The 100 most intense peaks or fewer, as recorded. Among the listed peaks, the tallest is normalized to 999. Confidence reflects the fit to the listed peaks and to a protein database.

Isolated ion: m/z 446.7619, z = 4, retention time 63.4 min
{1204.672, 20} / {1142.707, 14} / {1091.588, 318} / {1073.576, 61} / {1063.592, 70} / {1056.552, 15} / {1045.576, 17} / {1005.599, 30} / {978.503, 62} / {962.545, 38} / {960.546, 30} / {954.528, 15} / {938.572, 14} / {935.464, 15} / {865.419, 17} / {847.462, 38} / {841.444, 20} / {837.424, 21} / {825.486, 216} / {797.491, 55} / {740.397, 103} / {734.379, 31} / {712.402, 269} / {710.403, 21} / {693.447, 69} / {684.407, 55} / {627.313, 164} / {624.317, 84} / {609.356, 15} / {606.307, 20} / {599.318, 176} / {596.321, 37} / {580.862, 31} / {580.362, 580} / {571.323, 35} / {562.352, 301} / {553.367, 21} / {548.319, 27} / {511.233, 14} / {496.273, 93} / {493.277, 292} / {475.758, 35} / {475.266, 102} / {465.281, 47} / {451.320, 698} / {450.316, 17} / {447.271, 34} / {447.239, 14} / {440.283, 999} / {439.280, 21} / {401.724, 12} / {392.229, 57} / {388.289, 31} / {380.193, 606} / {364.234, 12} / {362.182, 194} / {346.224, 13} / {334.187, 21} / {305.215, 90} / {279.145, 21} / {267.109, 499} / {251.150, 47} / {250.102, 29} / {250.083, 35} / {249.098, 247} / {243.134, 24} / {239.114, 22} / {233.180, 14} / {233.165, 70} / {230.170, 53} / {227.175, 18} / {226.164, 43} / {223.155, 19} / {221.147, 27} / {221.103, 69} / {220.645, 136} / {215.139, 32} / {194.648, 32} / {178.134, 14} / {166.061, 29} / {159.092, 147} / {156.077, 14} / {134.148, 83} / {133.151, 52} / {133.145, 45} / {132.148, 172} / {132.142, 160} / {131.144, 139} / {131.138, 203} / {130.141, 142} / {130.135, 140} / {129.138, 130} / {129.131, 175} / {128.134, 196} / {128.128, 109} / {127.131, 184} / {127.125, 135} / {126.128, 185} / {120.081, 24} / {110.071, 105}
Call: (+304.21)-EHLLMYLEK(+304.21) (confidence 0.99)
PTMs: a TMTpro tag on the N-terminus and a TMTpro tag on K9
Elemental formula: C70[13C]14H136N14[15N]4O21S
Backbone bonds with an ion: 4 of 8
Precursor neutral mass: 1783.018 Da
Order not shown by the fragments: E1-L4, M5-Y6
Peak labels:
imm H	110.071
tag reporter	126.128
tag reporter	127.125
tag reporter	127.131
tag reporter	128.128
tag reporter	128.134
tag reporter	129.131
tag reporter	129.138
tag reporter	130.135
tag reporter	130.141
tag reporter	131.138
tag reporter	131.144
tag reporter	132.142
tag reporter	132.148
tag reporter	133.145
tag reporter	133.151
tag reporter	134.148
y1^2	226.164
tag ion	305.215
int. HLL	364.234
y1	451.320
y2-H2O	562.352
y2	580.362
y3	693.447
b4	797.491
a6	1063.592
b6-H2O	1073.576
b6	1091.588
b7	1204.672

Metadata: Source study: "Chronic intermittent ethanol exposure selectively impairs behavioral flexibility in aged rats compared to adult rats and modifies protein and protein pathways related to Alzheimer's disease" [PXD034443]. Biological source: Rattus norvegicus. Protease: trypsin. Instrument of acquisition: Q Exactive HF.